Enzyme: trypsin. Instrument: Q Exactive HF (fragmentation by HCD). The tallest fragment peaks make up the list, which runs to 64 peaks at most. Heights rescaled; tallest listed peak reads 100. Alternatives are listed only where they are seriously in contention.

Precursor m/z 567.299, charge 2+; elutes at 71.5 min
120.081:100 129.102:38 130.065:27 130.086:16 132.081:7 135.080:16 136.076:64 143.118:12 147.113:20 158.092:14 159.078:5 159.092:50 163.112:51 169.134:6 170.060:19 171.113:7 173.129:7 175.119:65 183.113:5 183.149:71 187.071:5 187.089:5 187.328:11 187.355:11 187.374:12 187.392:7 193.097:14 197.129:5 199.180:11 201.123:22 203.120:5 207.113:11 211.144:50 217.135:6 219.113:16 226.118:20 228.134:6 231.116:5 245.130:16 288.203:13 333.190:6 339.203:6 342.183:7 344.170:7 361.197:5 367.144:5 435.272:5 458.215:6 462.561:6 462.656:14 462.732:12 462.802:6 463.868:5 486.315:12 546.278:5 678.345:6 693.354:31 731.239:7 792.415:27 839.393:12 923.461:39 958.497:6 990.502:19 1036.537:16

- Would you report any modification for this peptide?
  The answer is no.

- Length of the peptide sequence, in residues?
  9 amino acid residues.

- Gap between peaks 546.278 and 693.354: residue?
  For a gap of 147.076, the match is phenylalanine (F), with residue mass 147.068.

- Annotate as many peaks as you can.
  175.119: y_1; 361.197: y_2; 546.278: y_4; 693.354: y_5; 792.415: y_6; 923.461: y_7; 1036.537: y_8; 211.144: b_2; 342.183: b_3; 158.092: y_1-NH3; 344.170: y_2-NH3; 458.215: y_3-NH3; 183.149: a_2; 203.120: internal MV-CO; 217.135: internal LM-CO; 219.113: internal FA; 231.116: internal MV; 245.130: internal LM; 120.081: imm(F); 159.092: imm(W)

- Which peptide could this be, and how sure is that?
  PLMVFANWR - 99%

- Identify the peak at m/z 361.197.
  For m/z 361.197, the assignment is y_2: the last 2 residues (WR), charge 1+.

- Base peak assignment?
  The peak at m/z 120.081 is imm(F): the immonium ion of phenylalanine.

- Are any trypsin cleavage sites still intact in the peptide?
  No.